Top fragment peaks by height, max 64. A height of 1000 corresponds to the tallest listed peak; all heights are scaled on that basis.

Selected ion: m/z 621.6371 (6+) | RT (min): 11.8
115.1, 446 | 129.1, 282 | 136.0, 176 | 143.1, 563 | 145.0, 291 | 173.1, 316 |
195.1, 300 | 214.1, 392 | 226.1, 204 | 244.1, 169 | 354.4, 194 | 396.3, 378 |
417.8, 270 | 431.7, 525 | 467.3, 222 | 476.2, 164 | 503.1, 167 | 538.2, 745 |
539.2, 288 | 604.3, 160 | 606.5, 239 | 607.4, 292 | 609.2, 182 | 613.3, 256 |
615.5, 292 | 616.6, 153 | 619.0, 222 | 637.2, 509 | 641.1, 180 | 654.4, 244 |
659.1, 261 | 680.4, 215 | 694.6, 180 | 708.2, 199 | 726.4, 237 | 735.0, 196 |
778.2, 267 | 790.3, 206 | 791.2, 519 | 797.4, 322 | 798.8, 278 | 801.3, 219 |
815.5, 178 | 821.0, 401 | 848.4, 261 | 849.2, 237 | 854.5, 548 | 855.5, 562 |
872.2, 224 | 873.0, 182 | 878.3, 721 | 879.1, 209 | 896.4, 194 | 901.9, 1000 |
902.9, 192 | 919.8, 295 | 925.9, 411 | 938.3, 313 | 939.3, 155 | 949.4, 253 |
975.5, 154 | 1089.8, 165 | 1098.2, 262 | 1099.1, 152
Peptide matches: {"GHNTGAVATAAAAATAGHTQQQLQQQHHHQNQQQR": "confident, 99%"}
Modified residues: none | Molecular formula: C151H238N60O52 | Intensity explained: 44% | Backbone bonds with an ion: 19 of 34 | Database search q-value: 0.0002 | Source protein: Transcription factor E2f1 (E2f1, Q27368) | Residues: 110-144 | Species: Drosophila melanogaster | Observed mass: 3723.779 Da | Residues whose order the peaks leave open: G1-H2, N3-G5, T9-A10, T19-Q22, Q25-H28, Q30-R35
What each peak is:
b2: 195.1
b5: 467.3
b11++: 476.2
b6: 538.2
b6 isotope: 539.2
b7: 637.2
b8: 708.2
y11++: 735.0
y18+++: 778.2
y19+++: 797.4
y12++: 798.8
y6: 801.3
y20+++: 821.0
y21+++: 854.5
y13++: 855.5
y22+++: 878.3
y23+++: 901.9
y24+++: 925.9
y7: 938.3
y7 isotope: 939.3
y25+++: 949.4
y17++: 1098.2

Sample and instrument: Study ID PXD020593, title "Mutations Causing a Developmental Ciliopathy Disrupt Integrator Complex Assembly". Organisms in this study: Drosophila melanogaster and Homo sapiens. Nuclear extracts, anti-FLAG agarose immunoprecipitation, S-Trap digestion with trypsin; nanoLC-MS/MS on C18 PepMap column, Orbitrap Fusion, positive mode top-speed DDA with ion-trap CID MS/MS, label free. Sample details: strain: S2. Digestion protease: trypsin. MS/MS acquired on Orbitrap Fusion. Fragment tolerance: 0.5 m/z.